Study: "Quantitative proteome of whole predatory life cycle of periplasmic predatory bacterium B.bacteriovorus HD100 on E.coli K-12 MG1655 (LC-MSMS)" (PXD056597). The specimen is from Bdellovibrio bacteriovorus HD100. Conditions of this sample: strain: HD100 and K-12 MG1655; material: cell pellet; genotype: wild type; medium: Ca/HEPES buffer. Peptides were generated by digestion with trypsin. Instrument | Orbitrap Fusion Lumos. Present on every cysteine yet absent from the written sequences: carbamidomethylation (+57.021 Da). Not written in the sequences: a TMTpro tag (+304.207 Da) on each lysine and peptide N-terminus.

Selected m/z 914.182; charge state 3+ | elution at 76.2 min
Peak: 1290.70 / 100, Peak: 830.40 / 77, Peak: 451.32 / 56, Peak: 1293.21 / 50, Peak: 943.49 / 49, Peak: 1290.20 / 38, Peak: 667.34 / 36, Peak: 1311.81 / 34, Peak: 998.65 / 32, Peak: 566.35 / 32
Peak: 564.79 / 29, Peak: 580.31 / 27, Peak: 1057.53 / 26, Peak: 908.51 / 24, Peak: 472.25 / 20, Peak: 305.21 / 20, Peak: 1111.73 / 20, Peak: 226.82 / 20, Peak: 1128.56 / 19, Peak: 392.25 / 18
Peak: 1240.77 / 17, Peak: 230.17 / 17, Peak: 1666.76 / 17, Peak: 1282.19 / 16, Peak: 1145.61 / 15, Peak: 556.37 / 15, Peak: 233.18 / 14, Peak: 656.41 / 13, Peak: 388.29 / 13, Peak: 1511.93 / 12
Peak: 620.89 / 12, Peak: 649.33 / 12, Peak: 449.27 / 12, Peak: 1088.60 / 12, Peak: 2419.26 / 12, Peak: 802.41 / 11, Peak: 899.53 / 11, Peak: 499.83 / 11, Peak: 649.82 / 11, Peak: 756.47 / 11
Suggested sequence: SGMSYINATSIAEIKDK
Chance of being right: 99%
Alternative assignments: nothing close
Elemental formula: C102[13C]21H205N23[15N]6O37S | Theoretical neutral mass: 2739.5299 Da | Intensity explained: 63% | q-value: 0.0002 | Source protein: Guanosine monophosphate reductase (B9G79_10140, A0A1Z3N8V4) | Protein positions: 309-325 | Observed mass: 2739.524 Da | Order not fixed by the main ion series: S10-I11
Peaks accounted for: whole tag (305.21), b1 (392.25), b2 (449.27), y1 (451.32), y3^2+ (499.83), y4^2+ (556.37), y2 (566.35), b3 (580.31), y5^2+ (620.89), b4-18 (649.33), y6^2+ (656.41), b4 (667.34), y8^2+ (756.47), a5 (802.41), b5 (830.40), y11^2+ (899.53), p-17^3+ (908.51), b6 (943.49), y3 (998.65), b7 (1057.53), y4 (1111.73), b8 (1128.56), b16^2+ (1145.61), y5 (1240.77), y6 (1311.81), y8 (1511.93)